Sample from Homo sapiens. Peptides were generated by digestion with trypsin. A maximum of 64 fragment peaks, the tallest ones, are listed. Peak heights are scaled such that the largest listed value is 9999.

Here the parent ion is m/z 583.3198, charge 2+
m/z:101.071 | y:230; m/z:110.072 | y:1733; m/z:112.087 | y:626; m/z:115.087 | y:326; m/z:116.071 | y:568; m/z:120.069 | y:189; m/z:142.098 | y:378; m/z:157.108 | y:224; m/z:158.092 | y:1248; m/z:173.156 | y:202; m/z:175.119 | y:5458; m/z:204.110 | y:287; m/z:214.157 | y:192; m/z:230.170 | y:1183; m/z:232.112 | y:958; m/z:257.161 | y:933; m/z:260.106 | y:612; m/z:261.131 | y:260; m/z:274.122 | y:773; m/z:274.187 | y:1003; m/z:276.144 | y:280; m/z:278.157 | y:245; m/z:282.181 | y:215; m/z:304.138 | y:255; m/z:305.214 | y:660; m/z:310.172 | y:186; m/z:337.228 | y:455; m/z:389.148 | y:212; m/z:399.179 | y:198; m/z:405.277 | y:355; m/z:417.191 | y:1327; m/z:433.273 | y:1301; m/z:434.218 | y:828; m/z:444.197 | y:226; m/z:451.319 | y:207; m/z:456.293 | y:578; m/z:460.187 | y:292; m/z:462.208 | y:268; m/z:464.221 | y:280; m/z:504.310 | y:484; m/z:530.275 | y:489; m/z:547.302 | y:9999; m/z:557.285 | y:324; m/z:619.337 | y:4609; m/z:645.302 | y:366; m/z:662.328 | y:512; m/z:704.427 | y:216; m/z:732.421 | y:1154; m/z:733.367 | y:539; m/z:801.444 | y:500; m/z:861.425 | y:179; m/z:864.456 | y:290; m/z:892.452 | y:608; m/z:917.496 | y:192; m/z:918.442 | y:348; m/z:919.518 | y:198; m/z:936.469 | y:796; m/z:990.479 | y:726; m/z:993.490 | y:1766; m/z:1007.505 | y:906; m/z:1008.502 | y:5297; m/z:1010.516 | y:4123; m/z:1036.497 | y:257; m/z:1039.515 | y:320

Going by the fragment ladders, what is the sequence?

Neutral mass 1164.625 Da (precursor m/z 583.3198, 2+).

y ladder as read from the C-terminus, with water plus a proton (19.018) as the base:
y1 175.119: +156.101 = R
y2 274.187: +99.068 = V
y3 434.218: +160.031 = C(+57.02)
y4 547.302: +113.084 = L/I
y5 662.328: +115.026 = D
y6 733.367: +71.039 = A
From the final y ion to the full peptide (MH+): 432.27 = Q with the terminal +304.21

b ladder, starting at 1.007 for a proton, read from the N-terminus:
b1 433.273: +432.266 = Q with the terminal +304.21
b2 504.310: +71.037 = A
b3 619.337: +115.027 = D
b4 732.421: +113.084 = L/I
b5 892.452: +160.031 = C(+57.02)
Gap between the last b ion and the whole peptide (MH+, less water): 255.17 = possibly R + V

Answer: the peptide is (tmtpro)-QADIC(cam)VR, with calculated mass 1164.625 Da. The ladders do not distinguish L from I.

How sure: secure
Peak assignments:
| m/z | ion |
|---|---|
| 101.071 | imm. Q |
| 112.087 | imm. R-NH3 |
| 157.108 | y1-H2O+ |
| 158.092 | y1-NH3+ |
| 175.119 | y1+ |
| 232.112 | int C(cam)V-CO |
| 257.161 | y2-NH3+ |
| 260.106 | int C(cam)V |
| 274.122 | int IC(cam) |
| 274.187 | y2+ |
| 305.214 | tag ion |
| 389.148 | int DIC(cam) |
| 405.277 | a1+ |
| 417.191 | y3-NH3+ |
| 433.273 | b1+ |
| 434.218 | y3+ |
| 460.187 | int ADIC(cam) |
| 504.310 | b2+ |
| 530.275 | y4-NH3+ |
| 547.302 | y4+ |
| 619.337 | b3+ |
| 645.302 | y5-NH3+ |
| 662.328 | y5+ |
| 704.427 | a4+ |
| 732.421 | b4+ |
| 733.367 | y6+ |
| 864.456 | a5+ |
| 892.452 | b5+ |